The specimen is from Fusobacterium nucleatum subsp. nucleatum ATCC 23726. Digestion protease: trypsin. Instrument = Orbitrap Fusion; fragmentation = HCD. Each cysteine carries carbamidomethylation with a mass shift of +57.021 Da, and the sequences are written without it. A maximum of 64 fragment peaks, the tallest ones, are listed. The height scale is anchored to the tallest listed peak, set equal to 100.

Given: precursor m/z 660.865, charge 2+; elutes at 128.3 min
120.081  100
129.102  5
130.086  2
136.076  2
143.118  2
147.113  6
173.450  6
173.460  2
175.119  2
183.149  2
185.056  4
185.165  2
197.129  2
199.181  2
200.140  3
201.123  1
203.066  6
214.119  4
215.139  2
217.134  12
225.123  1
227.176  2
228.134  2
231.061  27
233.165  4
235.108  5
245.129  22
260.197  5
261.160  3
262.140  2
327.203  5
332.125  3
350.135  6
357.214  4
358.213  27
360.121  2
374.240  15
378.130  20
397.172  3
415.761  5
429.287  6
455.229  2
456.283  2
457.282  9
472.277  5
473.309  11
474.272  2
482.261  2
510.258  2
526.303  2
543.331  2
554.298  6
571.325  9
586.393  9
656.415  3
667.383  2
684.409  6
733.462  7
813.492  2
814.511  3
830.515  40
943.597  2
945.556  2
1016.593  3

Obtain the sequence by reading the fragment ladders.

Precursor: m/z 660.865; charge: 2+; neutral mass: 1319.715 Da.

y fragments, read from the C-terminus, starting with one water and one proton (19.018):
y1 147.113: +128.095 = K
y2 260.197: +113.084 = L/I
y3 374.240: +114.043 = N
y4 473.309: +99.069 = V
y5 586.393: +113.084 = L/I
y6 733.462: +147.069 = F
y7 830.515: +97.053 = P
y8 943.597: +113.082 = L/I
Going from the last y ion to the whole peptide (MH+): 377.13 = a gap, not read here

b fragments, read from the N-terminus, starting with one proton (1.007):
b2 231.061: +230.054 = possibly D + D
b3 378.130: +147.069 = F

Reading, N- to C-terminus: {230.054}FLPFLVNLK (unresolved stretches are given as masses). Mass does not tell L from I, so L stands for either.

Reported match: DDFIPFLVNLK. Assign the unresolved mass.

230.054 Da is DD, whose residues add up to 230.054.
Total: 1319.713 Da calculated, 1319.715 Da from the precursor.

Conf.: almost certain, 99%
Matched peaks: 120.081 = imm(F), 830.515 = y7, 231.061 = b2, 358.213 = int(FIP), 245.129 = int(PF), 378.130 = b3, 374.240 = y3, 217.134 = int(PF-CO), 473.309 = y4, 571.325 = int(PFLVN), 586.393 = y5, 457.282 = int(PFLV), 733.462 = y6, 684.409 = int(PFLVNL), 203.066 = a2, 147.113 = y1, 350.135 = a3, 415.761 = y7 2+, 129.102 = y1-H2O, 327.203 = int(LVN), 260.197 = y2, 357.214 = y3-NH3, 233.165 = int(FI-CO), 214.119 = int(VN), 261.160 = int(FI), 200.140 = int(NL-CO), 813.492 = y7-NH3, 130.086 = y1-NH3, 228.134 = int(NL), 943.597 = y8, 456.283 = y4-NH3, 360.121 = b3-H2O, 474.272 = int(FLVN)